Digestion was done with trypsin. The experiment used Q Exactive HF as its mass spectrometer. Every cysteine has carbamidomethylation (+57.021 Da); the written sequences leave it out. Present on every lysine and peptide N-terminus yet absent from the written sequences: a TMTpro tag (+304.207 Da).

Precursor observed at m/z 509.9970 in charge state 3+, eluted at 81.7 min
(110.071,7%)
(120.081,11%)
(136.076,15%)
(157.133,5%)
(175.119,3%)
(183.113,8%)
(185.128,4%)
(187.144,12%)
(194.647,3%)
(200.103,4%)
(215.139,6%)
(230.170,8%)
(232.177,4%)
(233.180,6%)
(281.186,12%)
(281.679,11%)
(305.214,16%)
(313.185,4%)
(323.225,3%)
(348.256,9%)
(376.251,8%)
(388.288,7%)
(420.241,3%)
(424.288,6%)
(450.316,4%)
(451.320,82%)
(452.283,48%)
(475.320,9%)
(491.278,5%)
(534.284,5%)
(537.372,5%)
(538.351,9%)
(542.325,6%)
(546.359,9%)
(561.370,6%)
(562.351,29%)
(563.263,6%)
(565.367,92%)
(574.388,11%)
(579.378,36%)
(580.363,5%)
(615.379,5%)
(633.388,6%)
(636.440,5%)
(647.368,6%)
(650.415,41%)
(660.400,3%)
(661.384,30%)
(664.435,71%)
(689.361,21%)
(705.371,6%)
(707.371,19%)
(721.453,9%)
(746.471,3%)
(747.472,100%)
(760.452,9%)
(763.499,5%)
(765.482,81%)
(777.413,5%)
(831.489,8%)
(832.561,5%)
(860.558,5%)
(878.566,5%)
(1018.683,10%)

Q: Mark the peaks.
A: 451.32 y1; 579.38 y2; 650.42 y3; 763.50 y4; 452.28 b1; 565.37 b2; 664.44 b3; 765.48 b4; 878.57 b5; 561.37 y2-H2O; 562.35 y2-NH3; 281.68 y2-NH3++; 633.39 y3-NH3; 746.47 y4-NH3; 747.47 b4-H2O; 860.56 b5-H2O; 424.29 a1; 537.37 a2; 636.44 a3; 157.13 int(LA-CO); 185.13 int(LA); 187.14 int(TL-CO); 200.10 int(AQ); 215.14 int(TL); 313.19 int(LAQ); 120.08 immonium F; 305.21 intact tag

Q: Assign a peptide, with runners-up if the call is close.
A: FLVTLAQK
Reliability: 99%